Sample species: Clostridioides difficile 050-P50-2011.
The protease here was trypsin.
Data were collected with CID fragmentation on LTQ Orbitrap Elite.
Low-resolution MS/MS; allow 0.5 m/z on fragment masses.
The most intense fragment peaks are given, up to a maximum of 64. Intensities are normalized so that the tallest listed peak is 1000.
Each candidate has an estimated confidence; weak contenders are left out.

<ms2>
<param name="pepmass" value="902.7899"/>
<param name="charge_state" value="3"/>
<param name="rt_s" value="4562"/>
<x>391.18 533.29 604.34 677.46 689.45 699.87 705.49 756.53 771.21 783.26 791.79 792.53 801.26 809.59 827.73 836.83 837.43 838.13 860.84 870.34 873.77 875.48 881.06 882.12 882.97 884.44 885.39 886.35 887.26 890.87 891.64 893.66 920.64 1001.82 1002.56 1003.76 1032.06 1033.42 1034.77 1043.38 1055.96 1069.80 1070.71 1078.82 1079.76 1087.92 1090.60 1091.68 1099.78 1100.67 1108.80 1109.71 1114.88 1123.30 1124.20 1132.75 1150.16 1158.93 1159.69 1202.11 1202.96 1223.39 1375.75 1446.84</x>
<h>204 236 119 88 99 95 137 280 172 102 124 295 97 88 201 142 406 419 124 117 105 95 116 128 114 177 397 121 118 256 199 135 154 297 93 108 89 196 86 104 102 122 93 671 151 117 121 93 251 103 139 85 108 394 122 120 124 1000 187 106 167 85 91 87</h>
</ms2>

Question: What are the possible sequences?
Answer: {"NFTQPM(ox)TQIAQVANLLQSTAAASER": "99%"}

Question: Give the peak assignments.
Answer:
391.18 → y3+
533.29 → y5+
604.34 → y6+
705.49 → y7+
792.53 → y8+
920.64 → y9+
1108.80 → y21++
1223.39 → y23++
1375.75 → b12+
1446.84 → b13+
837.43 → b15++
1001.82 → b18++
1087.92 → b20++
1123.30 → b21++
1158.93 → b22++
1202.11 → b23++
885.39 → b16-H2O++
1043.38 → b19-H2O++
1078.82 → b20-H2O++

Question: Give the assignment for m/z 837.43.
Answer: That peak, m/z 837.43, is b15++: the first 15 residues (NFTQPMTQIAQVANL), charge 2+.

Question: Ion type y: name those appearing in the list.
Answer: y3, y5, y6, y7, y8, y9, y21 and y23.